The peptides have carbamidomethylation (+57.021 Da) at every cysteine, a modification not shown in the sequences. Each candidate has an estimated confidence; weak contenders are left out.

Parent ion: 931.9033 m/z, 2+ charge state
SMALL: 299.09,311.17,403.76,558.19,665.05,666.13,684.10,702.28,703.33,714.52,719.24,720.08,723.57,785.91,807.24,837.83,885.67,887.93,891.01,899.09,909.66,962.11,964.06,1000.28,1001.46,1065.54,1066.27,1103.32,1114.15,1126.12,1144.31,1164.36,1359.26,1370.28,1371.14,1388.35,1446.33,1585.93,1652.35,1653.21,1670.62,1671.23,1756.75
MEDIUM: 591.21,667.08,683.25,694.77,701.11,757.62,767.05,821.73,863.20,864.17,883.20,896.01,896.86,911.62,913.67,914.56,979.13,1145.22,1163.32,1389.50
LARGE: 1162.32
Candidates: {"SDQSGPEPSDGSQSDTIR": 0.99}
Modified residues: none
Formula: C72H115N23O35
Monoisotopic mass: 1861.7926 Da
Bond coverage: 6 of 17
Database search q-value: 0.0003
Observed mass: 1861.792 Da
Ion assignments: 591.21 = y5, 719.24 = y6, 863.20 = y8, 1162.32 = y11, 1388.35 = y13, 694.77 = y13++, 701.11 = b7, 1000.28 = b10, 1144.31 = b12, 1359.26 = b14, 757.62 = y15-H2O++, 821.73 = y16-H2O++, 702.28 = b7 iso1, 1163.32 = y11 iso1

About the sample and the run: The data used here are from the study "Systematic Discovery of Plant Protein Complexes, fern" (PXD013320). Source organism: Ceratopteris richardii. Sample details: run type: fraction series; material: frond extract; extract: native extract, size exclusion chromatography. The digest was prepared with trypsin. The instrument used was Orbitrap Fusion. Expect fragment mass errors of up to 0.5 m/z.